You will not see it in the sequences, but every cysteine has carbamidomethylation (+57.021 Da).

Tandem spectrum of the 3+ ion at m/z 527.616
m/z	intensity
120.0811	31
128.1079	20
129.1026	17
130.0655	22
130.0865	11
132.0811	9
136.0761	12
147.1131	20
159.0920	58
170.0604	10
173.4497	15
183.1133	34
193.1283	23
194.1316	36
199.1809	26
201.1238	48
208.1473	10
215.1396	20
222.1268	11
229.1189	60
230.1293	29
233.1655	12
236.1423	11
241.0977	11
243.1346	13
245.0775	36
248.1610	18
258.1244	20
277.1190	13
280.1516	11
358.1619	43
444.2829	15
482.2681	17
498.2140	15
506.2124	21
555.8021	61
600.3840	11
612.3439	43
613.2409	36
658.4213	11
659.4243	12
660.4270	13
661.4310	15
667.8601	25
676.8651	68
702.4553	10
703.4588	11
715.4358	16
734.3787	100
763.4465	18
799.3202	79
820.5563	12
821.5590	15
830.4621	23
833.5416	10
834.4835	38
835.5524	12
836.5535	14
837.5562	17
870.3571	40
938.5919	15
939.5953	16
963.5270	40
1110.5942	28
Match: LDELFEAYRPVTK
ID confidence: confident, 99%
Other contenders: none in contention
Mods: none
Calculated mass: 1579.8246 Da
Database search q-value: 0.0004
Order not shown by the fragments: P10-V11
Fragment matches: imm. F 120.0811; y1-H2O 129.1026; y1-NH3 130.0865; imm. Y 136.0761; y1 147.1131; a2 201.1238; internal-EL-CO 215.1396; b2 229.1189; internal-EL 243.1346; internal-DE 245.0775; y2 248.1610; internal-FE 277.1190; b3 358.1619; y4 444.2829; y8++ 482.2681; y9++ 555.8021; y5 600.3840; y10++ 612.3439; y11-H2O++ 667.8601; y11++ 676.8651; y12++ 734.3787; y6 763.4465; y7 834.4835; y8 963.5270; y9 1110.5942

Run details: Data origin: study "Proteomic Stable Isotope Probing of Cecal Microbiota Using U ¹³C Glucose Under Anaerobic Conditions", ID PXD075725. Recorded for this sample: organism: mouse cecal microbiota; treatment: 100% U-13C glucose labelling; medium: deoxygenated M9 medium with 0.3 g/L sodium thioglycolate; setting: anaerobic incubation. Protein digestion was performed with trypsin. Acquired on Orbitrap Fusion Lumos with HCD.